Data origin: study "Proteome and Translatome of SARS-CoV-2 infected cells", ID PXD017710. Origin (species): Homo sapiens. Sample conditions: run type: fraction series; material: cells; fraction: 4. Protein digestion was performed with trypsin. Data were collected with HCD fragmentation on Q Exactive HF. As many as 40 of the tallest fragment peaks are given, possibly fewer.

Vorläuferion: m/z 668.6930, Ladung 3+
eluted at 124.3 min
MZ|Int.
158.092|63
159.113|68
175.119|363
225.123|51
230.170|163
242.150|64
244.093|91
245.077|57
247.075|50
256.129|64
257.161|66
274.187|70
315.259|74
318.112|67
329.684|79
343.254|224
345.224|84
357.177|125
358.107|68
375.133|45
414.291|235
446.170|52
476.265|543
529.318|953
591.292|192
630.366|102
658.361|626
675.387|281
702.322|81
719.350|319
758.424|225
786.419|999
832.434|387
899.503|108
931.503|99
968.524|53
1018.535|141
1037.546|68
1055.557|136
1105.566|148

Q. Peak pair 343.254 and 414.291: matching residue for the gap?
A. It works out to 71.037, which fits alanine (A) (residue mass 71.037).

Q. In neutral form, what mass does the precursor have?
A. Subtract 1.00728 from the m/z and multiply the result by 3: 2003.057 Da.

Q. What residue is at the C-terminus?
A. R (arginine).

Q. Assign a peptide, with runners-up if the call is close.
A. (+229.16)-LADEQLSSVIQDMAVR, 99%

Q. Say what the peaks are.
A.
| m/z | ion |
|---|---|
| 175.119 | y1+ |
| 274.187 | y2+ |
| 345.224 | y3+ |
| 476.265 | y4+ |
| 591.292 | y5+ |
| 719.350 | y6+ |
| 832.434 | y7+ |
| 931.503 | y8+ |
| 1018.535 | y9+ |
| 1105.566 | y10+ |
| 343.254 | b1+ |
| 414.291 | b2+ |
| 529.318 | b3+ |
| 658.361 | b4+ |
| 786.419 | b5+ |
| 899.503 | b6+ |
| 158.092 | y1-NH3+ |
| 257.161 | y2-NH3+ |
| 702.322 | y6-NH3+ |
| 968.524 | b7-H2O+ |
| 1055.557 | b8-H2O+ |
| 315.259 | a1+ |
| 630.366 | a4+ |
| 758.424 | a5+ |
| 242.150 | internal QL |
| 244.093 | internal QD |
| 245.077 | internal DE |
| 247.075 | internal DM |
| 318.112 | internal DMA |
| 357.177 | internal IQD |
| 375.133 | internal QDM |
| 446.170 | internal QDMA |
| 230.170 | tag ion |

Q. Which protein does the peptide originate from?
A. sn-1-specific diacylglycerol lipase ABHD11 (ABHD11, Q8NFV4), residues 192 to 207.

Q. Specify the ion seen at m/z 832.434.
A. It is y7+ at m/z 832.434: the last 7 residues (IQDMAVR), charge 1+.

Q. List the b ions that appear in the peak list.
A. b1, b2, b3, b4, b5 and b6.

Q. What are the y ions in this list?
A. y1, y2, y3, y4, y5, y6, y7, y8, y9 and y10.